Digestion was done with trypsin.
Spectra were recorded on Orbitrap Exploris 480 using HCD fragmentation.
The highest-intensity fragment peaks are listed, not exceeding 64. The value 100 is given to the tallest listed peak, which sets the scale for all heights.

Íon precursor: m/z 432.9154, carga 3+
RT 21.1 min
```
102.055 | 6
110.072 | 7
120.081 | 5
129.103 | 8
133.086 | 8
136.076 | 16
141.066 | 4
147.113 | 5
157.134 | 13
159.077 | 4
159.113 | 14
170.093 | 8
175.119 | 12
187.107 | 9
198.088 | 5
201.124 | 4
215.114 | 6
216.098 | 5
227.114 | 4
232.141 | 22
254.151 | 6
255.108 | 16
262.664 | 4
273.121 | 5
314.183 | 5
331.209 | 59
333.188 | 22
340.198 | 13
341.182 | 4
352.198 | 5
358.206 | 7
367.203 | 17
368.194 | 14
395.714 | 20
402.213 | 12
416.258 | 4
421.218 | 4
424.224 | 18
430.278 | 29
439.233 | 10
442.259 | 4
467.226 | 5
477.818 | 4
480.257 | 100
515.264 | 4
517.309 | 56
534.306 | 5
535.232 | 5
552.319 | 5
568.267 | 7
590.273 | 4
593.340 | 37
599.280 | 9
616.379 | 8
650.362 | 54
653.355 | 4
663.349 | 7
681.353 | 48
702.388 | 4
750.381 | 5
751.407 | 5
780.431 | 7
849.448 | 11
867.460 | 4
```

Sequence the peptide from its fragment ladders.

Precursor at m/z 432.9154 and 3+, hence neutral mass 1295.724 Da.

y ladder, read from the C-terminal end, beginning with water plus a proton (19.018):
y1 175.119: +156.101 = R
y2 232.141: +57.022 = G
y3 331.209: +99.068 = V
y4 430.278: +99.069 = V
y5 517.309: +87.031 = S
y6 616.379: +99.070 = V
Between the last y ion and the whole peptide (MH+): 680.35 = residues left unassigned

Start at 1.007 (a proton) and follow the b series from the N-terminus:
b? 352.198: +351.191 = residues left unassigned
b? 439.233: +87.035 = S
b? 552.319: +113.086 = L/I
b? 681.353: +129.034 = E
b? 780.431: +99.078 = V
b? 867.460: +87.029 = S

Partial sequence: <gap 351.191>SLEVSVVGR. L = Leu or Ile.

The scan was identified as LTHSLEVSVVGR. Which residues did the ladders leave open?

Gap 351.191 -> LTH (351.191)
Calculated mass 1295.720 Da; observed 1295.724 Da.

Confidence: secure, 99%
Labelled peaks:
ion	m/z
imm(E)	102.055
imm(H)	110.072
y1	175.119
y2-17	215.114
y2	232.141
y3-17	314.183
y3	331.209
b6(2+)	341.182
b3	352.198
b4-18	421.218
y4	430.278
b4	439.233
HSLE internal	467.226
y5	517.309
b5-18	534.306
b5	552.319
y6	616.379
b6-18	663.349
b6	681.353
b7	780.431
b8-18	849.448
b8	867.460
Looks chimeric with: GGTGLFTGR/2 at m/z 433.23, with b3 216.098, b4 273.121, y3 333.188, y4 480.257, y5 593.340, y6 650.362, y7 751.407